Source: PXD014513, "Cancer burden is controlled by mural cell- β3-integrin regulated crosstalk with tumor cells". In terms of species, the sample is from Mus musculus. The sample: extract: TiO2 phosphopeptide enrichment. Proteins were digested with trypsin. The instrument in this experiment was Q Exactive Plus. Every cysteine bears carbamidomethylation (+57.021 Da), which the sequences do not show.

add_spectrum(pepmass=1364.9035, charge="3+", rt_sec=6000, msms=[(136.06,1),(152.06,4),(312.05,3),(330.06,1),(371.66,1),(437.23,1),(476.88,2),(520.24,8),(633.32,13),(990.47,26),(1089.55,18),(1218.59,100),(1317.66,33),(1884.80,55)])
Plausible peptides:
1) EGDELGEGERPEDDTAAIELS(ph)S(ph)DEAVEVEEVIEESR: 30%
2) EGDELGEGERPEDDT(ph)AAIELSS(ph)DEAVEVEEVIEESR: 15%
3) EGDELGEGERPEDDT(ph)AAIELS(ph)SDEAVEVEEVIEESR: 15%
Too few site-determining ions to place the modification firmly.
Observed mass: 4091.689 Da
Fragment matches (first sequence):
- 520.24: y4
- 633.32: y5
- 990.47: y8
- 1089.55: y9
- 1218.59: y10
- 1317.66: y11
- 1884.80: b18